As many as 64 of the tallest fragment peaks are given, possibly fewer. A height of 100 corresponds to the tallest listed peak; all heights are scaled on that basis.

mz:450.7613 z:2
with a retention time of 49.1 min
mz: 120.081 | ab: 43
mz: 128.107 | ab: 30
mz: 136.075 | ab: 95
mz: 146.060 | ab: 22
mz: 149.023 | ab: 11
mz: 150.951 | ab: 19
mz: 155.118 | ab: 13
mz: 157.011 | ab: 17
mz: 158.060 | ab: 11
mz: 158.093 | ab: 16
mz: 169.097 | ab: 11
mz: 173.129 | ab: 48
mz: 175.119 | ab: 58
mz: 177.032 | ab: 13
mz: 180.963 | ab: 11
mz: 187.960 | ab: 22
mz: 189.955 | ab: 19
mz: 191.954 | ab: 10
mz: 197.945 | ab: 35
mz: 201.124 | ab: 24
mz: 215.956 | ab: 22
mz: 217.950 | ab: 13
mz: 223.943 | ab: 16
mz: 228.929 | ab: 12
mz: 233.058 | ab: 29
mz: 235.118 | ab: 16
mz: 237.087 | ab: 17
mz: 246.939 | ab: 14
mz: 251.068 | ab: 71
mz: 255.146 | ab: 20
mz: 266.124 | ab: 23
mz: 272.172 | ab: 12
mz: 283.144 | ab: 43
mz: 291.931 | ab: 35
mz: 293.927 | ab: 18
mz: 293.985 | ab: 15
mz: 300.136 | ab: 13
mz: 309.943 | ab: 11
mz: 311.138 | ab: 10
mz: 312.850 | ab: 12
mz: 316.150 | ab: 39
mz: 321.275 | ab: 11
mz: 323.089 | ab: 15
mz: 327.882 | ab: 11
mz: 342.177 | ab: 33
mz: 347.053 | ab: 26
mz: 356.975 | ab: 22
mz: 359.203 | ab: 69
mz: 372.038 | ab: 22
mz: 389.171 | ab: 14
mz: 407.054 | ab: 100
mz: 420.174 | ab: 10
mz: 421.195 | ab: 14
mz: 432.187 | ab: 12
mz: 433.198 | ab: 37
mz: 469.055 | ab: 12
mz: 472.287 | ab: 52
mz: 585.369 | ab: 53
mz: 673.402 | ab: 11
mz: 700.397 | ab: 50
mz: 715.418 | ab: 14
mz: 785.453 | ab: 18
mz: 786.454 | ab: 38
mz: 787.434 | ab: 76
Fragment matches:
  175.119 y1 +R
  359.203 y3 +PS
  472.287 y4 +L
  585.369 y5 +L
  700.397 y6 +D
  787.434 y7 +S
  201.124 b2 +LS
  316.150 b3 +D
  158.093 y1-NH3
  342.177 y3-NH3
  173.129 a2
Leading candidate: LSDLLPSR
Assignment confidence: almost certain, 98%
Modifications: none | Monoisotopic mass: 899.5076 Da | Precursor mass error: +0.5 ppm | Share of listed intensity explained: 30% | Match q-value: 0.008 | Organism: Echinicola pacifica

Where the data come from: Protein cleavage by trypsin.